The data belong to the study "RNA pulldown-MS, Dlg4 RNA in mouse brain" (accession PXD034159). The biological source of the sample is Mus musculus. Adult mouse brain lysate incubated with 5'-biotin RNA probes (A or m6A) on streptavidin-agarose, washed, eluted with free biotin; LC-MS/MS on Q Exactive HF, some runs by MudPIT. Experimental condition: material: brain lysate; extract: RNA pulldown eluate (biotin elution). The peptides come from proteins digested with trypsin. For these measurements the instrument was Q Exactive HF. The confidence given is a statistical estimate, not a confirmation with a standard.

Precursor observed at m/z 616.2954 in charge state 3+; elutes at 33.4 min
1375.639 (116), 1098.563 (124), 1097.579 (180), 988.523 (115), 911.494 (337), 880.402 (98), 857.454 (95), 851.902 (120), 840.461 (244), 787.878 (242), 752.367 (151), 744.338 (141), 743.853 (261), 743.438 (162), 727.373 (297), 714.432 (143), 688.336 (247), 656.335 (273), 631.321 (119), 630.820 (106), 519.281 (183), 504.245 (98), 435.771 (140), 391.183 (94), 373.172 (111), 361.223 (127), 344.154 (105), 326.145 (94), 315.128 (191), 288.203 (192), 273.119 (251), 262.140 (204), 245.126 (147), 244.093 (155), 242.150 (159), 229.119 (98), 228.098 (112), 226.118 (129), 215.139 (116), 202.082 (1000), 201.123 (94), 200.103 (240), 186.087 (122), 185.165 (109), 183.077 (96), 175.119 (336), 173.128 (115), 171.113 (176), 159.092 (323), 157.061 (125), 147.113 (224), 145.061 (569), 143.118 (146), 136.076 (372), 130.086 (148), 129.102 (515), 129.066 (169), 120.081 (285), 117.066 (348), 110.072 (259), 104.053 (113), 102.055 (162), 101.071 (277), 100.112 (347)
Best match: SGGAAQDYWALAHKEDK [near certain, 99%]
Mods: none; Elemental formula: C81H119N23O27; Calculated mass: 1845.8646 Da; Share of listed intensity explained: 68%; Bond coverage: 15 of 16; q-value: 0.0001; From protein: IQ motif and SEC7 domain-containing protein 1 (Iqsec1, Q8R0S2); Position in protein: 334-350; Organism: Mus musculus; Precursor neutral mass: 1845.864 Da
Fragment ions: imm Q = 101.071, imm E = 102.055, imm H = 110.072, a2+ = 117.066, int GA = 129.066, y1-H2O+ = 129.102, y1-NH3+ = 130.086, imm Y = 136.076, b2+ = 145.061, y1+ = 147.113, imm W = 159.092, int GGA = 186.087, int AQ = 200.103, b3+ = 202.082, int QD = 244.093, a4+ = 245.126, y2+ = 262.140, b4+ = 273.119, int AQD = 315.128, b5-H2O+ = 326.145, b5+ = 344.154, y3-H2O+ = 373.172, y3+ = 391.183, y4+ = 519.281, y10++ = 630.820, y10++ M+1 = 631.321, y5+ = 656.335, y11++ = 688.336, y6+ = 727.373, y12-NH3++ = 743.853, y12++ = 752.367, y13++ = 787.878, y7+ = 840.461, y15++ = 851.902, y8+ = 911.494, y9+ = 1097.579